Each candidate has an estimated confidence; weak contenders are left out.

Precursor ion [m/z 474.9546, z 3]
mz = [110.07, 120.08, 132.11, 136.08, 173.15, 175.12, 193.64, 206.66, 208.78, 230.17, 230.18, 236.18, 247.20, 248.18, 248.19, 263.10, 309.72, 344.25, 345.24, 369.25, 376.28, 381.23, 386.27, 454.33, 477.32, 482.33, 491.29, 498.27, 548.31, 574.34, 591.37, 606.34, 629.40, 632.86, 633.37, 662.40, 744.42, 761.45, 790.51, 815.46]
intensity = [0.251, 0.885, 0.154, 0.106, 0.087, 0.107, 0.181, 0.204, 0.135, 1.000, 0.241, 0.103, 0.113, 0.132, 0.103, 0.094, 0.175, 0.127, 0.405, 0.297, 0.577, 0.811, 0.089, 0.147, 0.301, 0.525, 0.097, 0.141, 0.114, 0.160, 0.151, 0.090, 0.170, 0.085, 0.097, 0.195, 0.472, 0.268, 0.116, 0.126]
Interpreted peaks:
mz,ion
376.28,y1 +K[+229.1629]
477.32,y2 +T
591.37,y3 +N
662.40,y4 +A
386.27,b1 +[+229.1629]-R
193.64,b1^2
761.45,b4 +IFD
381.23,b4^2
574.34,y3-NH3
482.33,b2-NH3
629.40,b3-NH3
744.42,b4-NH3
815.46,b5-NH3
263.10,int(FD)
120.08,Imm-F
230.17,intact tag
Best match: [+229.1629]-RIFDANTK[+229.1629]
ID confidence: firm
PTMs: a TMT 6/10/11-plex tag on the N-terminus and a TMT 6/10/11-plex tag on K8; Mass error: +1.6 ppm; Matched intensity: 62%; Bonds covered: 5 of 7; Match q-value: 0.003; Source protein: UDP-glucose 6-dehydrogenase (UGDH, O60701); Position in protein: 142-149; Residues the ladder does not order: I2-D4

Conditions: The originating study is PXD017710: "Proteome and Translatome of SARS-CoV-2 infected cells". The origin of the sample is Homo sapiens. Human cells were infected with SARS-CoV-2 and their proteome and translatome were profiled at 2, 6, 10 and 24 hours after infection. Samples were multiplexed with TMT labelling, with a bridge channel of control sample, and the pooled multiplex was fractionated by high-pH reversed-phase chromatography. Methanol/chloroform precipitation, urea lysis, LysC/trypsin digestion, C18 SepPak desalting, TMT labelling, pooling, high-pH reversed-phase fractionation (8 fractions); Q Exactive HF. Conditions of this sample: run type: fraction series; material: cells; fraction: 6. Enzymatic digestion was performed using trypsin. Instrument = Q Exactive HF; fragmentation = HCD.